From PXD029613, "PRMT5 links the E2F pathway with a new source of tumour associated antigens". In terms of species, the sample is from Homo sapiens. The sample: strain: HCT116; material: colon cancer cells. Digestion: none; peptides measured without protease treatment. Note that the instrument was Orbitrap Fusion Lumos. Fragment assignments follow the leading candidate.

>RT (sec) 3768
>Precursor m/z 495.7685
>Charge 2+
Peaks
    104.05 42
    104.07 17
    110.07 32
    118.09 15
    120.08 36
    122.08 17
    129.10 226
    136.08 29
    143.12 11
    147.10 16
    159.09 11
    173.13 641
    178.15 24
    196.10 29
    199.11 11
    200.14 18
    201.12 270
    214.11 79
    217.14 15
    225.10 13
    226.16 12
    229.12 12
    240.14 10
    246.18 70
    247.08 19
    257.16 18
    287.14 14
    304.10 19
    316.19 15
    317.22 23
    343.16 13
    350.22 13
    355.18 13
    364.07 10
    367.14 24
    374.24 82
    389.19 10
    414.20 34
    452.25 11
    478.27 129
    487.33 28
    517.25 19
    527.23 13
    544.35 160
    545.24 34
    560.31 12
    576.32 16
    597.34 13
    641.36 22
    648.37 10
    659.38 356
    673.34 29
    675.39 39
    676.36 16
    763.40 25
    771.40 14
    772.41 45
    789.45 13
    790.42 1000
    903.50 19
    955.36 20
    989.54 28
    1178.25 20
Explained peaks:
104.05	Imm-M
118.09	y1
173.13	a2
200.14	internal-AK
201.12	b2
246.18	y2
247.08	internal-MD
257.16	internal-GAK
304.10	internal-MDG
317.22	y3
343.16	internal-DGLG
374.24	y4
452.25	y9^2+
487.33	y5
544.35	y6
641.36	y7-H2O
659.38	y7
772.41	y8-H2O
790.42	y8
903.50	y9
Interpretation: SLMDGLGAKV, 0.99
Modified residues: none | Calculated monoisotopic mass: 989.5216 Da | Error: +0.9 ppm | Matched intensity: 71% | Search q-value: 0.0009 | Source protein: Protocadherin Fat 1 (FAT1, Q14517) | Position in protein: 629-638 | Organism: Homo sapiens | Observed mass: 989.522 Da